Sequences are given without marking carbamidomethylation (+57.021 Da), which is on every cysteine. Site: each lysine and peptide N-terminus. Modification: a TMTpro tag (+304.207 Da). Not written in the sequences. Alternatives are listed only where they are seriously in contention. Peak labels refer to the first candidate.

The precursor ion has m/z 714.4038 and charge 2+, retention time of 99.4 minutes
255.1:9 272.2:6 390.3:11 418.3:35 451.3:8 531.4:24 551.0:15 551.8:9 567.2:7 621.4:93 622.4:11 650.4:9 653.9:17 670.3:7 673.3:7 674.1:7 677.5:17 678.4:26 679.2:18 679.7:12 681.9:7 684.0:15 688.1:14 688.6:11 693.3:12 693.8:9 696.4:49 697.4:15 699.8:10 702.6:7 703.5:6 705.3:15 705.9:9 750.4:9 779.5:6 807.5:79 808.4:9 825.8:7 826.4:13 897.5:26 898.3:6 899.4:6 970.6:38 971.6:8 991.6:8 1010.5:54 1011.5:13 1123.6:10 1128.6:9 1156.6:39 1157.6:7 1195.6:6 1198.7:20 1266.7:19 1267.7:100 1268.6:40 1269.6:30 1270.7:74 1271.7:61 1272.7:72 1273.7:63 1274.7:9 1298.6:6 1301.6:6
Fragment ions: 272.2 (y2); 621.4 (y4); 750.4 (y5); 897.5 (y6); 1010.5 (y7); 418.3 (b1); 531.4 (b2); 678.4 (b3); 807.5 (b4); 970.6 (b5); 1156.6 (b6); 255.1 (y2-NH3); 390.3 (a1); 650.4 (a3); 779.5 (a4); 1128.6 (a6); 705.3 (parent-H2O++); 622.4 (y4 13C); 808.4 (b4 13C); 898.3 (y6 13C); 971.6 (b5 13C); 1011.5 (y7 13C); 1157.6 (b6 13C)
Top hit: LLFEYWPR
Probability: 0.99
Matched intensity: 39%
Bonds covered: 6 of 7
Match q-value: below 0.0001
From protein: Transcriptional regulator, TetR family (KY5_0450, A0A291Q1T6)
Protein positions: 105-112
Taxon: Streptomyces formicae
Precursor neutral mass: 1426.793 Da

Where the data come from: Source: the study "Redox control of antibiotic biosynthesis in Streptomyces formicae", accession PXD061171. The specimen is from Streptomyces formicae. Sample conditions: material: whole-cell biomass; medium: SFM agar; time: 5 days growth. The peptides come from proteins digested with trypsin. Acquisition details: instrument Orbitrap Eclipse, fragmentation CID. Fragment m/z values are accurate only to about 0.5.